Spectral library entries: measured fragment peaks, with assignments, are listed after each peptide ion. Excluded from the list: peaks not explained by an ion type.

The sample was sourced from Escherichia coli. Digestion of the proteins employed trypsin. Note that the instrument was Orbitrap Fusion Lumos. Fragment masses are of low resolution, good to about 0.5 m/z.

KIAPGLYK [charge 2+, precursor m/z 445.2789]
101.12	11	a1
129.12	100	y1-H2O
136.04	32	imm Y
147.04	24	y1
225.10	8	b2-NH3
310.18	35	y2
450.27	9	b5-NH3
480.20	12	y4
577.31	40	y5
578.28	14	y5 iso1
648.36	30	y6
649.29	12	y6 iso1
Confidence: 99%

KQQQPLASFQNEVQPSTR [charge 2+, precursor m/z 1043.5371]
175.08	23	y1
239.17	34	b2-H2O
240.10	36	b2-NH3
257.11	52	b2
363.16	19	y3
367.22	20	b3-H2O
368.18	29	b3-NH3
385.15	21	b3
443.21	17	y4-NH3
460.12	51	y4
571.15	12	y5-NH3
588.23	13	y5
687.25	18	y6
930.36	13	y8
1058.41	12	y9
1292.59	39	y11
1293.55	18	y11 iso1
1363.70	23	y12
1556.76	14	y14-NH3
1573.66	100	y14
1574.75	75	y14 iso1
1684.75	12	y15-NH3
Confidence: 99%

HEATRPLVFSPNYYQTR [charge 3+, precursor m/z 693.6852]
175.09	100	y1
239.13	62	a2
249.04	29	b2-H2O
267.10	79	b2
276.14	24	y2
284.11	28	y4 2+
298.13	50	b5 2+
403.33	26	b7 2+
421.08	31	b4-H2O
595.35	26	b5
844.31	60	y6
845.32	34	y6 iso1
871.39	30	y14 2+
941.32	54	y7
1028.42	42	y8
Confidence: 99%